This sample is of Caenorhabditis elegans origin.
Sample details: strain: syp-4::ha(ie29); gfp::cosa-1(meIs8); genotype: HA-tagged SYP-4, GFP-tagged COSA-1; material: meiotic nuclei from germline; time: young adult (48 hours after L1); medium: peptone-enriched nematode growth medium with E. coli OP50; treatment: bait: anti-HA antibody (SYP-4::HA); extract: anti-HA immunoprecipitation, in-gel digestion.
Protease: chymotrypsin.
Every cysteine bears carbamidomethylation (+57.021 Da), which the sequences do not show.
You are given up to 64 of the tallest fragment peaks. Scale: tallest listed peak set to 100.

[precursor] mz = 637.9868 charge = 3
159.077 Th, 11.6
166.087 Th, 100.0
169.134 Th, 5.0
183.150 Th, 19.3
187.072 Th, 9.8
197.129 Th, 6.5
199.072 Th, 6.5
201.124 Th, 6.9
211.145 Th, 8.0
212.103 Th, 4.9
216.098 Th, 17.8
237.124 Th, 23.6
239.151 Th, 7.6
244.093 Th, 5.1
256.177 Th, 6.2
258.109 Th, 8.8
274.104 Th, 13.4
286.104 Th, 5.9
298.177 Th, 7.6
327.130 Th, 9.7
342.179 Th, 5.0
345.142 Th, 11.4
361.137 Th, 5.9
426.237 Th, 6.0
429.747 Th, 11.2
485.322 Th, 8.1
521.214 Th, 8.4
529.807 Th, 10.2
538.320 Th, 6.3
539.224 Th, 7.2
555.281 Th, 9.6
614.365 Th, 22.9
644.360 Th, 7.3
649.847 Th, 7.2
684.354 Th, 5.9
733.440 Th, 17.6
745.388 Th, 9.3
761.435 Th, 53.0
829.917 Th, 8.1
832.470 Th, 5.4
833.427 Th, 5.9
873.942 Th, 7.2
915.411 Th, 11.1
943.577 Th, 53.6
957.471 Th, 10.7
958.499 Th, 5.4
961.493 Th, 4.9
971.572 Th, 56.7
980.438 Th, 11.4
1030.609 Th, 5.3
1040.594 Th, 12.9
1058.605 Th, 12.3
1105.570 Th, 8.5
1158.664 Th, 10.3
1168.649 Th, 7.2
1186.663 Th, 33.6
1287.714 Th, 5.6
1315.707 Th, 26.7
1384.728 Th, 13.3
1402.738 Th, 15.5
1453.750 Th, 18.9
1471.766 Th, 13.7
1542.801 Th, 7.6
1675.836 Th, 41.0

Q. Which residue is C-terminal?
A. F, phenylalanine.

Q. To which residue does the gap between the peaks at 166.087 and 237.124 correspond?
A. Peak-to-peak difference 71.037; matches alanine (A), residue mass 71.037.

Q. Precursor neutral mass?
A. From (m/z − 1.00728) × 3 we get 1910.939 Da.

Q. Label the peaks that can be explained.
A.
y1 +F	166.087
y2 +A	237.124
b2 +VR	256.177
b4 +TK	485.322
b5 +E	614.365
b6 +F	761.435
b7^2 +P	429.747
b8 +I	971.572
b9 +S	1058.605
b9^2	529.807
b10 +Q	1186.663
b11 +E	1315.707
b12 +S	1402.738
b13^2 +S	745.388
b15 +AD	1675.836
b16^2 +A	873.942
b2-17	239.151
b9-18	1040.594
b10-18	1168.649
b11-17^2	649.847
b12-18	1384.728
b13-18	1471.766
b14-18	1542.801
a6	733.440
a8	943.577
a9	1030.609
a10	1158.664
a11	1287.714
int SA	159.077
int PI-28	183.150
int AD	187.072
int IS	201.124
int PI	211.145
int SQ	216.098
int QE	258.109
int SAD	274.104
int PIS	298.177
int SQE-18	327.130
int SQE	345.142
int SSAD	361.137
int PISQ	426.237
int PISQE	555.281

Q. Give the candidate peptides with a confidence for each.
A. VRTKEFPISQESSADAF
ID confidence: 0.99
Could also be: n/a

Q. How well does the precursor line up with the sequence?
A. Theoretical m/z 637.9864; mass error +0.6 ppm.

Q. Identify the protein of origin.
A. Large ribosomal subunit protein mL44 (mrpl-44, P34384), residues 168 to 184.

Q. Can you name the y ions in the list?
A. y1 and y2.

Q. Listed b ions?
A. b2, b4, b5, b6, b7, b8, b9, b10, b11, b12, b13, b15 and b16.